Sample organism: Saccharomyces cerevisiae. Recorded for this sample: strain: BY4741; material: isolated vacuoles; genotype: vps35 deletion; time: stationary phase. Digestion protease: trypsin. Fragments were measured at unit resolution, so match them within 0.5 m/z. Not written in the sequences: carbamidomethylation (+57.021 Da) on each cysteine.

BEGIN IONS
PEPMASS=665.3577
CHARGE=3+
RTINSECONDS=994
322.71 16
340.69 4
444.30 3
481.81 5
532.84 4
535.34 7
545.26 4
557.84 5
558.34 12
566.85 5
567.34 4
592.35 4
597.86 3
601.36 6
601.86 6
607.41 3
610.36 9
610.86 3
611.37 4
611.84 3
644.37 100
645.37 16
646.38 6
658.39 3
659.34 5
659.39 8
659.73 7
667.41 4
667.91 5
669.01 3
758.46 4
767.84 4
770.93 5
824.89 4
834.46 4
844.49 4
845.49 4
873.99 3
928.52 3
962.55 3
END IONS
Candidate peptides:
- LAHNVVLTGGTSSIPGLSDR [more likely than not, 75%]
Annotation: 644.37: y_6 | 322.71: y_6^2 | 844.49: y_8 | 545.26: y_11^2 | 535.34: b_5 | 962.55: b_10 | 481.81: b_10^2 | 610.36: b_13-18^2 | 659.39: parent-18^3 | 645.37: y_6+i